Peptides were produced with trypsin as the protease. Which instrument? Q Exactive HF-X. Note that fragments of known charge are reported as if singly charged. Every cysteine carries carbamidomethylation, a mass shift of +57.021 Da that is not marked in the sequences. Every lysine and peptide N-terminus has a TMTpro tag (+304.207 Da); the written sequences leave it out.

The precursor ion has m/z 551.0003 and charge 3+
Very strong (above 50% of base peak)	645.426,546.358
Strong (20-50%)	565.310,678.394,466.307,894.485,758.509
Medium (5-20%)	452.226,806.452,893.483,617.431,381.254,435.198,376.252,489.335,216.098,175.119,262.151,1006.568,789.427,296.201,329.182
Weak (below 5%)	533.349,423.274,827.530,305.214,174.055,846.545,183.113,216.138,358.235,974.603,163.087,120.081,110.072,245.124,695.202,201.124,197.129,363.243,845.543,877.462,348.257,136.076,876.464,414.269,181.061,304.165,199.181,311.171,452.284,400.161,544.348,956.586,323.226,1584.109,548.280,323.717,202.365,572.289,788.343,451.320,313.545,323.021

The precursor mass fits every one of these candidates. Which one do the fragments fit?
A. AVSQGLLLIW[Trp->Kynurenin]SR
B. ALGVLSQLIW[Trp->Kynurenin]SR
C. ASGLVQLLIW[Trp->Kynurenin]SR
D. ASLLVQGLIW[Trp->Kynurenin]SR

Final answer: B, ALGVLSQLIW[Trp->Kynurenin]SR.

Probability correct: 90%
Peak assignments: {"y1": 175.119, "int. LS-H2O": 183.113, "int. LS": 201.124, "int. SQ": 216.098, "y2-NH3": 245.124, "y2": 262.151, "int. IW[Trp->Kynurenin]": 304.165, "tag ion": 305.214, "int. LSQ-H2O": 311.171, "int. LSQ": 329.182, "a1": 348.257, "b1": 376.252, "y3-NH3": 435.198, "y3": 452.226, "b2": 489.335, "b3": 546.358, "y4-NH3": 548.280, "y4": 565.310, "a4": 617.431, "b4": 645.426, "y5": 678.394, "b5": 758.509, "y6-NH3": 789.427, "y6": 806.452, "b6-H2O": 827.530, "b6": 845.543, "y7-NH3": 876.464, "y7-NH3 isotope": 877.462, "y7": 893.483, "y8": 1006.568}